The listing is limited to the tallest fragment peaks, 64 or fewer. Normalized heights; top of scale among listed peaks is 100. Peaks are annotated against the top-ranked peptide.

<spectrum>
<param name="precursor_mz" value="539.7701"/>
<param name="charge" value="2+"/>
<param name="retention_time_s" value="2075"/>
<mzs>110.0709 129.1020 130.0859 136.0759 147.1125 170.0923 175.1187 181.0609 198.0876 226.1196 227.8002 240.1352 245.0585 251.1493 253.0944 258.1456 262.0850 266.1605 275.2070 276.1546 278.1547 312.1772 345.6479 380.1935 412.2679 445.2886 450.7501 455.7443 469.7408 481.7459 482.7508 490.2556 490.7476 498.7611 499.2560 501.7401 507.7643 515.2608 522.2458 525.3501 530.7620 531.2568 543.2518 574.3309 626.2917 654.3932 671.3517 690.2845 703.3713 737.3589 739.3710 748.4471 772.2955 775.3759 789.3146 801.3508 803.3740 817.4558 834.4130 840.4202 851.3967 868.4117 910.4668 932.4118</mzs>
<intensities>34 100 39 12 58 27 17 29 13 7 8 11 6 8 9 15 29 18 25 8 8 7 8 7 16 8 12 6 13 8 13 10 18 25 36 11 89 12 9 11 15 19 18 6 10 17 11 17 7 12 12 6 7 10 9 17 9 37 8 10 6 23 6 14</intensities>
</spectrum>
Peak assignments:
110.0709  immonium H
129.1020  y1-H2O
130.0859  y1-NH3
136.0759  immonium Y
147.1125  y1
198.0876  b2-CH4SO
245.0585  b2-NH3
262.0850  b2
275.2070  y2
380.1935  int ELH
412.2679  y3
450.7501  y7-CH4SO^2+
482.7508  y7^2+
525.3501  y4
530.7620  p-H2O^2+
531.2568  p-NH3^2+
543.2518  int YELH
654.3932  y5
817.4558  y6
Top candidate: NM[+15.9949]YELHKK [very strong]
Cleavages seen: 7 of 7
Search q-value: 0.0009
Source protein: Eukaryotic translation initiation factor 3 subunit F (Eif3f, Q9DCH4)
Position in protein: 159-166
Neutral mass: 1077.526 Da

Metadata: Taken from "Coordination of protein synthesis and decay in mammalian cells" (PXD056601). The sample was sourced from Mus musculus. Cleaved with trypsin. Recorded with HCD fragmentation (instrument: Orbitrap Exploris 480).